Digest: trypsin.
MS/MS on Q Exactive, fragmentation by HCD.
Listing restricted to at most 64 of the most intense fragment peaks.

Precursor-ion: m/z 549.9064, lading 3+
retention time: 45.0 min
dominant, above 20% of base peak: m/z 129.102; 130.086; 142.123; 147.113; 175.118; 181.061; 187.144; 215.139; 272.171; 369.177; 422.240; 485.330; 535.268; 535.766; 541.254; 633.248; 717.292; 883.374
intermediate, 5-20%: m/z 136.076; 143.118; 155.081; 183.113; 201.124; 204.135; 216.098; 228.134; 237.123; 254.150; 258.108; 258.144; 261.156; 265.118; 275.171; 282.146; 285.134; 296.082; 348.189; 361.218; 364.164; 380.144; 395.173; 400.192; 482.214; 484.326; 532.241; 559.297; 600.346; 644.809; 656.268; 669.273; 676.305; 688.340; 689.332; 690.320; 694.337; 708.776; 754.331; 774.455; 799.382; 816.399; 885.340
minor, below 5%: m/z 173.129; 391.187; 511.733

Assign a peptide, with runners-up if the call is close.
  ITPAHDQNDYEC[+57.0215]GK - very strong, 99%

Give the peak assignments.
129.102 [y1-H2O] | 130.086 [y1-NH3] | 136.076 [imm. Y] | 147.113 [y1] | 187.144 [a2] | 204.135 [y2] | 215.139 [b2] | 364.164 [y3] | 633.248 [y10++] | 656.268 [y5] | 708.776 [y12-NH3++] | 717.292 [y12++] | 885.340 [y7]

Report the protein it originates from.
valine--tRNA ligase (TRIADDRAFT_21001, B3RP34, Trichoplax adhaerens), residues 391 to 404.

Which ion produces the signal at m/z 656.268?
The peak at m/z 656.268 is the ion y5, which here means the last 5 residues (YECGK), charge 1+.